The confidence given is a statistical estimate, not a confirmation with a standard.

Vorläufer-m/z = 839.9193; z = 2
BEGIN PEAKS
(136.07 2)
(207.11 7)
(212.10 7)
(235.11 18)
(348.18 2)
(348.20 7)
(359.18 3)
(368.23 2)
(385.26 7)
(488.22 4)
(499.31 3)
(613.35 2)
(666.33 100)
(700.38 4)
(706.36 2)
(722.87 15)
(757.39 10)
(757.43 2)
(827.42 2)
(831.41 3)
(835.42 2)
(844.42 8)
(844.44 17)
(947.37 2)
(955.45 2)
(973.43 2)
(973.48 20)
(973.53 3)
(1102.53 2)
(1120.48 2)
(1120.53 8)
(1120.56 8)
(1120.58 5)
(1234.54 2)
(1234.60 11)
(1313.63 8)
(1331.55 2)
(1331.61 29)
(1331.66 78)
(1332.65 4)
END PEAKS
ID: AYIPNFESGSNNPIR
ID confidence: 0.99
Elemental formula: C74H111N21O24; Backbone bonds with an ion: 11 of 14; Measured neutral mass: 1677.824 Da; Order not fixed by the main ion series: A1-Y2, P13-R15
Ion assignments: immonium Y = 136.07 | a2+ = 207.11 | int. PN = 212.10 | b2+ = 235.11 | b3+ = 348.20 | y3-NH3+ = 368.23 | y3+ = 385.26 | y4+ = 499.31 | y5+ = 613.35 | y12++ = 666.33 | y6+ = 700.38 | b6+ = 706.36 | y13++ = 722.87 | y7+ = 757.39 | y8-NH3+ = 827.42 | parent-NH3++ = 831.41 | b7+ = 835.42 | y8+ = 844.42 | y9-H2O+ = 955.45 | y9+ = 973.48 | y10-H2O+ = 1102.53 | y10+ = 1120.53 | y11+ = 1234.60 | y12-H2O+ = 1313.63 | y12+ = 1331.61

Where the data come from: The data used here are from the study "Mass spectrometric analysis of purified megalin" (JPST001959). Sample source (organism): Rattus rattus. Megalin was purified from rat tissue and analysed by mass spectrometry to identify co-purified proteins that may be endogenous ligands. The study consists of a single run of the purified megalin preparation. Conditions of this sample: extract: purified megalin with co-purified proteins. The sample was digested using trypsin. Acquisition instrument: TripleTOF 5600.